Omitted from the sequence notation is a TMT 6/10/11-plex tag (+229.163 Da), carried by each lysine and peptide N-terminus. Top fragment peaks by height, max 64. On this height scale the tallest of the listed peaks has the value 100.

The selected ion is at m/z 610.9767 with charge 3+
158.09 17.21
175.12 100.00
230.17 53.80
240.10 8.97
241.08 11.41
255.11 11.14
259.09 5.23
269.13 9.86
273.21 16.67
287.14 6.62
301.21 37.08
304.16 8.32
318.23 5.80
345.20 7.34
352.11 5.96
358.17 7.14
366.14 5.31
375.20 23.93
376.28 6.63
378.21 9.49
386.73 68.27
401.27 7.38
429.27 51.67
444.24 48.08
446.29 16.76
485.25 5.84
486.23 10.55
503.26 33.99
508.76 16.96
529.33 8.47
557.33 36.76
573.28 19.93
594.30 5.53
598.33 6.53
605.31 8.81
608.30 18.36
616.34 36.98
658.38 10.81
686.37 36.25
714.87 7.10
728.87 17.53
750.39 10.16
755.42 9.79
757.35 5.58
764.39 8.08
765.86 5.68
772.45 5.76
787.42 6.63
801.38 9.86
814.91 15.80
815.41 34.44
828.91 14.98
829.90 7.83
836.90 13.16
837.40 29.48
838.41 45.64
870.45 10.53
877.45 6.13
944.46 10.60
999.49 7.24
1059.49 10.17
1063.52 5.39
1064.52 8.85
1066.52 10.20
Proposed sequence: AQQEEEDRIQAER
Probability correct: 99%
Alternatives: -
Modifications: only the fixed ones; Formula: C71[13C]4H124N23[15N]O29; Monoisotopic mass: 1829.9071 Da; Mass error: +0.7 ppm; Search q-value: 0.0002; Protein: Glutactin (Glt, P33438); Residues: 1008-1020; Protein's organism: Drosophila melanogaster; Observed mass: 1829.908 Da; Order not shown by the fragments: none
Identified fragments: y1+ at 175.12, y2+ at 304.16, y3+ at 375.20, y4+ at 503.26, y5+ at 616.34, y6+ at 772.45, y6++ at 386.73, y7++ at 444.24, y8++ at 508.76, y9++ at 573.28, y12++ at 765.86, b1+ at 301.21, b2+ at 429.27, b3+ at 557.33, b4+ at 686.37, b5+ at 815.41, b6+ at 944.46, b7+ at 1059.49, b8++ at 608.30, b10++ at 728.87, b11++ at 764.39, b12++ at 828.91, y1-NH3+ at 158.09, y2-NH3+ at 287.14, y3-NH3+ at 358.17, y4-H2O+ at 485.25, y4-NH3+ at 486.23, y5-H2O+ at 598.33, y6-NH3+ at 755.42, y6-NH3++ at 378.21, y7-NH3+ at 870.45, y8-NH3+ at 999.49, y12-NH3++ at 757.35, a1+ at 273.21, a2+ at 401.27, a3+ at 529.33, a4+ at 658.38, a5+ at 787.42, parent-NH3+++ at 605.31, int. EE-H2O at 241.08, int. EE at 259.09, whole tag at 230.17

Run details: The sample was sourced from Drosophila melanogaster. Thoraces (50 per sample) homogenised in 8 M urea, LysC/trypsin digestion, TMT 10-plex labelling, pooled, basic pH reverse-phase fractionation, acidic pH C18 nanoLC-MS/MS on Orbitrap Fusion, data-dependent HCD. Sample conditions: run type: fraction series; strain: w1118; material: thorax (skeletal muscle), male; mixed conditions: age 1 week and 8 weeks; fraction: 12. Digestion was done with trypsin. Recorded with HCD fragmentation (instrument: Orbitrap Fusion).